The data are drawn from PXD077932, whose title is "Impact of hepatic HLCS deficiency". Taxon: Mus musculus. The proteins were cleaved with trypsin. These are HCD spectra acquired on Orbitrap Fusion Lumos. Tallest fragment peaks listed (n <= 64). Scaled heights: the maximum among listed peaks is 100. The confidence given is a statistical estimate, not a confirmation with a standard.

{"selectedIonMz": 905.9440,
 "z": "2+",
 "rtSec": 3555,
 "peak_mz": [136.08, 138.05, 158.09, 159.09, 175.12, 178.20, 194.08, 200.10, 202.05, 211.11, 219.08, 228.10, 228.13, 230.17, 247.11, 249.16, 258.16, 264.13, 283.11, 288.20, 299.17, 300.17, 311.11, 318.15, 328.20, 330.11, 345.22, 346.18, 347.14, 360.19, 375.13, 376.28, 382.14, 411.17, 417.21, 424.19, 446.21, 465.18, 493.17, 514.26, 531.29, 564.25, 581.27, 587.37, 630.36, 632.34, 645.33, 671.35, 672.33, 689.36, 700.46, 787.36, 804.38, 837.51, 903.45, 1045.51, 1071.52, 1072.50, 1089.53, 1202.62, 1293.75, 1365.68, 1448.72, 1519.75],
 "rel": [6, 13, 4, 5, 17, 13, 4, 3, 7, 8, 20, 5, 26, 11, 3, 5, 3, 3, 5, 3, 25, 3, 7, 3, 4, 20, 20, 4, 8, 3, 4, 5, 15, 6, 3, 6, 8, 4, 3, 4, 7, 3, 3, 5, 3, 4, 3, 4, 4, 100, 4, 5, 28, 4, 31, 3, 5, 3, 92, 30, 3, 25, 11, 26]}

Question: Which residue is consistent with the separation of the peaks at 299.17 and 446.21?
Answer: Subtraction gives 147.04, which matches the residue mass of methionine (M) with oxidation (147.04).

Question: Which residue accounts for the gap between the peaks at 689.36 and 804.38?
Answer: gap=115.02; residue=aspartate (D); residue mass=115.03

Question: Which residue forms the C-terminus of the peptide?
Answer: It is arginine (R).

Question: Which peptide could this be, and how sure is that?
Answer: VQAM(ox)YIWVDGTGEGLR
Confidence: near certain, 99%

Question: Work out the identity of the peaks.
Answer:
* 136.08 = immonium Y
* 158.09 = y1-NH3
* 159.09 = immonium W
* 175.12 = y1
* 200.10 = internal QA
* 211.11 = b2-NH3
* 219.08 = internal AM(ox)
* 228.13 = b2
* 283.11 = internal M(ox)Y-CO
* 288.20 = y2
* 299.17 = b3
* 300.17 = internal IW
* 311.11 = internal M(ox)Y
* 328.20 = y3-NH3
* 345.22 = y3
* 347.14 = internal QAM(ox)
* 382.14 = internal AM(ox)Y
* 424.19 = internal M(ox)YI
* 446.21 = b4
* 514.26 = y5-NH3
* 531.29 = y5
* 632.34 = y6
* 671.35 = y7-H2O
* 672.33 = y7-NH3
* 689.36 = y7
* 787.36 = y8-NH3
* 804.38 = y8
* 903.45 = y9
* 1071.52 = y10-H2O
* 1072.50 = y10-NH3
* 1089.53 = y10
* 1202.62 = y11
* 1365.68 = y12
* 1448.72 = y13-CH4SO
* 1519.75 = y14-CH4SO

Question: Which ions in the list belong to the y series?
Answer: y1, y2, y3, y5, y6, y7, y8, y9, y10, y11 and y12.

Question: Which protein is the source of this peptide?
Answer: Glutamine synthetase (Glul, P15105), residues 26 to 41.

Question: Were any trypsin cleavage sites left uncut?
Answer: Missed sites: 0.